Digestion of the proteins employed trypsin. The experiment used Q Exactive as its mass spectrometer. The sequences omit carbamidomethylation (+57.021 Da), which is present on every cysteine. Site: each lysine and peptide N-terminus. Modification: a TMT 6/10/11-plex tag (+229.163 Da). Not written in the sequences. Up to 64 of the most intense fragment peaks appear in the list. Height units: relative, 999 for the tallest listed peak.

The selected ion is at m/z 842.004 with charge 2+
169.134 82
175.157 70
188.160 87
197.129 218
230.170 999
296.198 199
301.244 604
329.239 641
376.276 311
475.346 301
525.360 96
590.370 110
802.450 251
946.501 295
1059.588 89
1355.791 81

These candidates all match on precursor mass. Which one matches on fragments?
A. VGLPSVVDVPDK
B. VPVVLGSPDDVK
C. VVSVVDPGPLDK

The peptide is VPVVLGSPDDVK (B). The b and y ion matches total 3 for A, 8 for B and 2 for C.

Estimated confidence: 99%
Explained peaks: 230.170 -> cleaved tag; 329.239 -> b1; 301.244 -> a1; 376.276 -> y1; 475.346 -> y2; 946.501 -> y7; 802.450 -> y5; 197.129 -> internal PV; 296.198 -> internal PVV; 590.370 -> y3; 525.360 -> b3; 1059.588 -> y8; 169.134 -> internal PV-CO